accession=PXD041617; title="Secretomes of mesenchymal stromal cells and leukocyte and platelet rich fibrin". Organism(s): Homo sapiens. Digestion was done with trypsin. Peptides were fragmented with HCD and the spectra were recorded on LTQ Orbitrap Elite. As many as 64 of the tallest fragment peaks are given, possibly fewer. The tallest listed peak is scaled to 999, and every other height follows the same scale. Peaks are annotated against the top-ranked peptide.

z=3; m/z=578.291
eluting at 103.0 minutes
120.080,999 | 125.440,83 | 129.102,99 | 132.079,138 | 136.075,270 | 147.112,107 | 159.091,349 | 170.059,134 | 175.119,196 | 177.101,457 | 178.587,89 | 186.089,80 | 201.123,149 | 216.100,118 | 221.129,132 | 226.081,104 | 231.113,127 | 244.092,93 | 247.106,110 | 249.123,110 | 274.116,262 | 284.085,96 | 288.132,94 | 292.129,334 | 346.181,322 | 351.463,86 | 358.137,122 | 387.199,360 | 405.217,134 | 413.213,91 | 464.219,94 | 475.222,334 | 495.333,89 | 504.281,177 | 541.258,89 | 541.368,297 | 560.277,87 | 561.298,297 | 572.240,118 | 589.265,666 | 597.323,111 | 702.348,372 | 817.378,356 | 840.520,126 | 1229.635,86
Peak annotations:
175.119,y1
346.181,y3
475.222,y4
589.265,y5
702.348,y6
817.378,y7
292.129,b2
405.217,b3
504.281,b4
561.298,b5
572.240,y5-NH3
464.219,y8-H2O++
274.116,b2-H2O
387.199,b3-H2O
177.101,a1
201.123,int. SL
244.092,int. QD
358.137,int. GGQD
120.080,imm F
ID: (cam)-FSLVGIGGQDLNEGNR
Certainty: likely, 75%
Not ruled out: another sequence or form (long shot, 25%)
Measured neutral mass: 1731.851 Da